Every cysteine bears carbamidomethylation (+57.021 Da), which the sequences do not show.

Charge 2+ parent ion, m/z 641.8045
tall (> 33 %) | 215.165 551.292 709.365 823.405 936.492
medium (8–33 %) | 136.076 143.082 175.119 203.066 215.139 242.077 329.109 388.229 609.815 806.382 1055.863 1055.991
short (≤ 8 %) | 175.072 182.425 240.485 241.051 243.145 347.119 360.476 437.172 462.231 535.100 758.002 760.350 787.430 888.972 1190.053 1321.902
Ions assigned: 823.405 (y_7) | 709.365 (y_6) | 551.292 (y_4) | 936.492 (y_8) | 806.382 (y_7-NH3) | 136.076 (imm Y) | 329.109 (b_4-H2O) | 175.119 (y_1) | 242.077 (b_3-H2O) | 203.066 (b_2) | 388.229 (y_3) | 175.072 (a_2) | 347.119 (b_4)
Top candidate: DSGSLNGTYVNR
Posterior probability: 0.99
Mods: none
Chemical formula: C52H83N17O21
Theoretical neutral mass: 1281.5949 Da
Mass error: -0.4 ppm
Intensity explained: 60%
Bond coverage: 7 of 11
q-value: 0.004

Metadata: Proteolysis: trypsin. Analysis was carried out on Q Exactive.